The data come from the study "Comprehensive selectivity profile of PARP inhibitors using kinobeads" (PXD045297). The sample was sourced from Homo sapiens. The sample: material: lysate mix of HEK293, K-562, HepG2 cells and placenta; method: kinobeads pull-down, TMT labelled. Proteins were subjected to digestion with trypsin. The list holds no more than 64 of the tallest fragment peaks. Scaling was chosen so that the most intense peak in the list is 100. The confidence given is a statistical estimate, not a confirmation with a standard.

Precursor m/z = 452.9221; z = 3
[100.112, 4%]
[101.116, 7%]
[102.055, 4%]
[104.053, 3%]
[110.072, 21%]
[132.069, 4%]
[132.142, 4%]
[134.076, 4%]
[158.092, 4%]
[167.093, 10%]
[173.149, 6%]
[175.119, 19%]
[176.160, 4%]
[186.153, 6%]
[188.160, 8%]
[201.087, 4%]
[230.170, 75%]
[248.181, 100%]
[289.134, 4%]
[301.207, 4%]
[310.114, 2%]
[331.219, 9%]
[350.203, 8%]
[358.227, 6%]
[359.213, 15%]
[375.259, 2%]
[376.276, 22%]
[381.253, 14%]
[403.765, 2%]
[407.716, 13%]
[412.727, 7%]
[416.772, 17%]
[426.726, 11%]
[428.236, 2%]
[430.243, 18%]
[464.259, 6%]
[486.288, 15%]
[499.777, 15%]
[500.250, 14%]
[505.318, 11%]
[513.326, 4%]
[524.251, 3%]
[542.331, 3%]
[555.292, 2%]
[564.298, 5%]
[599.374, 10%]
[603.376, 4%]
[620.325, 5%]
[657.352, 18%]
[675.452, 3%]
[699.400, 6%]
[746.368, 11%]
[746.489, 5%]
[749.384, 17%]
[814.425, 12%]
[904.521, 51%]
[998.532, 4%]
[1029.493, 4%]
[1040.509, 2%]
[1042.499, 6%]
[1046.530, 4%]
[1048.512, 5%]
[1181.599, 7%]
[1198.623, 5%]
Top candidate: [TMT6plex]-EAIDH[Carbamidomethyl]EK[TMT6plex] - fairly high, 90%
PTMs: a TMT 6/10/11-plex tag on the N-terminus, carbamidomethylation on H5 and a TMT 6/10/11-plex tag on K7; Elemental formula: C53[13C]8H99N13[15N]2O19; Error: -0.4 ppm; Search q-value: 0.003; Source protein: Ribosomal protein S6 kinase alpha-1 (RPS6KA1, Q15418); Location: 211-217; Taxon: Homo sapiens; Order taken from the database: none
Ions assigned: 376.276: y1, 505.318: y2, 699.400: y3, 350.203: y3^2, 814.425: y4, 407.716: y4^2, 464.259: y5^2, 499.777: y6^2, 359.213: b1, 426.726: b5^2, 331.219: a1, 102.055: Imm-E, 110.072: Imm-H, 230.170: cleaved tag